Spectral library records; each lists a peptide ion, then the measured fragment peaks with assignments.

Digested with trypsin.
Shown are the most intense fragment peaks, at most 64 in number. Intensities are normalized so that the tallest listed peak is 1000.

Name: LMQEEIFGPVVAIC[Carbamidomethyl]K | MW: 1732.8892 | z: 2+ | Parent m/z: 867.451
#m/z, intensidad, asignación
307.1512, 65, 
369.1357, 118, 
373.1877, 163, b3
387.1537, 162, int. QEE
389.1577, 85, 
420.2281, 131, y3
424.2421, 89, 
455.2248, 104, 
474.2398, 59, y4-NH3
483.2273, 218, 
491.2625, 313, y4
500.2447, 133, 
502.2368, 195, b4
518.2082, 135, 
571.3088, 127, 
585.2875, 60, 
590.3319, 164, y5
603.2837, 121, a5
613.2982, 56, 
614.3085, 143, 
631.2827, 388, b5
642.3010, 56, 
647.2933, 87, 
652.3218, 56, 
684.4131, 89, 
687.3090, 56, 
689.3436, 63, 
699.3448, 84, 
716.3492, 93, 
727.3612, 81, 
736.3871, 424, y13-H2O(2+)
743.3644, 280, 
745.3779, 198, y13(2+)
760.4001, 61, 
771.3950, 88, 
778.3577, 100, 
786.4632, 280, y7
794.3865, 57, 
818.3774, 101, 
834.3915, 55, 
843.4796, 864, y8
847.8973, 98, 
858.4456, 86, precursor-H2O(2+)
862.4473, 108, 
863.9486, 95, 
865.4426, 227, 
869.9094, 67, 
872.4448, 114, 
891.4438, 76, b7
916.4660, 76, 
929.4534, 83, 
937.4450, 67, 
968.4628, 71, 
990.5442, 1000, y9
993.5045, 133, 
1003.4821, 94, 
1016.5147, 100, 
1071.5361, 177, 
1088.0138, 86, 
1103.6318, 318, y10
1126.5454, 87, b10-H2O
1226.6158, 55, b11-NH3
1232.6769, 234, y11
1361.7212, 203, y12
//
Assignment confidence: 0.99